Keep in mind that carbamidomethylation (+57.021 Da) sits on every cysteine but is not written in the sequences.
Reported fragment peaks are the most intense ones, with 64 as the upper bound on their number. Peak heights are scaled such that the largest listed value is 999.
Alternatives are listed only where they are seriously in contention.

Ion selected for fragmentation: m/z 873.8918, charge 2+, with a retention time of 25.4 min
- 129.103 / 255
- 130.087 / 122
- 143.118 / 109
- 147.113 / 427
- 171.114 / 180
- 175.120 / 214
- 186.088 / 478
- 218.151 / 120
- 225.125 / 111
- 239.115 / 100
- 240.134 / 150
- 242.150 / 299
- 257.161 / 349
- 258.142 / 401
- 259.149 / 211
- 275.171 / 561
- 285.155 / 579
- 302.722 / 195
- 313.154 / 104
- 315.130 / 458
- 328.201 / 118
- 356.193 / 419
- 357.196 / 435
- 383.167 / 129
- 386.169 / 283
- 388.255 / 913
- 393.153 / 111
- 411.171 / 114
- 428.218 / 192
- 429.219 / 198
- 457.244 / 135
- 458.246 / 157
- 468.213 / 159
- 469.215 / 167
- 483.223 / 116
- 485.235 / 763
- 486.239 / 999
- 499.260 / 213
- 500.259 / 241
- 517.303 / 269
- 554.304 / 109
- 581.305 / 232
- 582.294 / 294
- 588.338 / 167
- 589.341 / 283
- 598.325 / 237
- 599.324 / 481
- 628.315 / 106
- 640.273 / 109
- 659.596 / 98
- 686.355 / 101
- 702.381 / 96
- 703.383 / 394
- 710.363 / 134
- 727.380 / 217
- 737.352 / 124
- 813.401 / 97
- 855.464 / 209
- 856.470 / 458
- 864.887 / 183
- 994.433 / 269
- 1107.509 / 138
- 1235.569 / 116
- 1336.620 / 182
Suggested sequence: DGTHTQLGGENTGCTAK
Confidence: probable, 90%
Other contenders: none
Modified residues: only the fixed ones; Mass error: +3.0 ppm; Cleavages seen: 7 of 16; Source protein: L-type lectin-like domain-containing protein (ile-2, Q22170); Position in protein: 183-199; Protein's organism: Caenorhabditis elegans; Neutral mass: 1745.769 Da; Order taken from the database: D1-T3, G8-T15
Ions assigned:
- 129.103 / 255 <y1-H2O>
- 130.087 / 122 <y1-NH3>
- 143.118 / 109 <none>
- 147.113 / 427 <y1>
- 171.114 / 180 <none>
- 175.120 / 214 <none>
- 186.088 / 478 <none>
- 218.151 / 120 <y2>
- 225.125 / 111 <none>
- 239.115 / 100 <none>
- 240.134 / 150 <none>
- 242.150 / 299 <none>
- 257.161 / 349 <none>
- 258.142 / 401 <none>
- 259.149 / 211 <none>
- 275.171 / 561 <none>
- 285.155 / 579 <none>
- 302.722 / 195 <none>
- 313.154 / 104 <none>
- 315.130 / 458 <none>
- 328.201 / 118 <none>
- 356.193 / 419 <none>
- 357.196 / 435 <none>
- 383.167 / 129 <none>
- 386.169 / 283 <none>
- 388.255 / 913 <none>
- 393.153 / 111 <b4-H2O>
- 411.171 / 114 <none>
- 428.218 / 192 <none>
- 429.219 / 198 <none>
- 457.244 / 135 <none>
- 458.246 / 157 <none>
- 468.213 / 159 <none>
- 469.215 / 167 <none>
- 483.223 / 116 <none>
- 485.235 / 763 <none>
- 486.239 / 999 <none>
- 499.260 / 213 <none>
- 500.259 / 241 <none>
- 517.303 / 269 <none>
- 554.304 / 109 <none>
- 581.305 / 232 <none>
- 582.294 / 294 <none>
- 588.338 / 167 <none>
- 589.341 / 283 <none>
- 598.325 / 237 <none>
- 599.324 / 481 <none>
- 628.315 / 106 <none>
- 640.273 / 109 <b6>
- 659.596 / 98 <none>
- 686.355 / 101 <none>
- 702.381 / 96 <none>
- 703.383 / 394 <none>
- 710.363 / 134 <none>
- 727.380 / 217 <none>
- 737.352 / 124 <y14++>
- 813.401 / 97 <none>
- 855.464 / 209 <none>
- 856.470 / 458 <none>
- 864.887 / 183 <p-H2O++>
- 994.433 / 269 <y10>
- 1107.509 / 138 <y11>
- 1235.569 / 116 <y12>
- 1336.620 / 182 <y13>

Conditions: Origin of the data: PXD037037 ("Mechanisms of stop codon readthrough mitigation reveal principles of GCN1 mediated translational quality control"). Species listed for the study: Caenorhabditis elegans and Homo sapiens. Protease used: trypsin. Note that the data were acquired on Q Exactive HF with HCD fragmentation.